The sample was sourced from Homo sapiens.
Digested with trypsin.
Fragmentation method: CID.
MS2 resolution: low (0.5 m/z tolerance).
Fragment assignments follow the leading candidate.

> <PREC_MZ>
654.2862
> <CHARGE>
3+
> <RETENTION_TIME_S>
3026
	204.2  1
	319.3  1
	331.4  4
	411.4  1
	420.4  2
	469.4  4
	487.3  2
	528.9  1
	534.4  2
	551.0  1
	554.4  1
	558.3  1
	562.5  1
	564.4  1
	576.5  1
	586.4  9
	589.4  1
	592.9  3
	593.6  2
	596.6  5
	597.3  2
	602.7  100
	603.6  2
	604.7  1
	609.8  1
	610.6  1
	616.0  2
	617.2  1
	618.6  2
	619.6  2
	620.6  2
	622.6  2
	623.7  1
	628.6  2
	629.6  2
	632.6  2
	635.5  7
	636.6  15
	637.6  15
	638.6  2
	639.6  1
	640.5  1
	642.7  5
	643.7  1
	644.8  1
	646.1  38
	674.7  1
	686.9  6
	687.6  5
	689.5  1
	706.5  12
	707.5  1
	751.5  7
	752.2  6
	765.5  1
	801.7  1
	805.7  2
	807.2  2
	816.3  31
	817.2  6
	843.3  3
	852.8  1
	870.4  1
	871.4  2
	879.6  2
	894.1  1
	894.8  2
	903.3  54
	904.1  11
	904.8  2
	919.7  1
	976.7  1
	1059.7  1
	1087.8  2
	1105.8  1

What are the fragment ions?
y11++ = 592.9, y12++ = 636.6, y13++ = 686.9, y14++ = 751.5, y16++ = 903.3, y16+++ = 602.7, y17+++ = 635.5, b3+ = 331.4, y15++ or b8-H2O+ = 816.3

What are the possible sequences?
{"GVC[Propionamide]EETSGAYEKTDTDGK": 0.90}

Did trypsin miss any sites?
1, C-terminal to K12.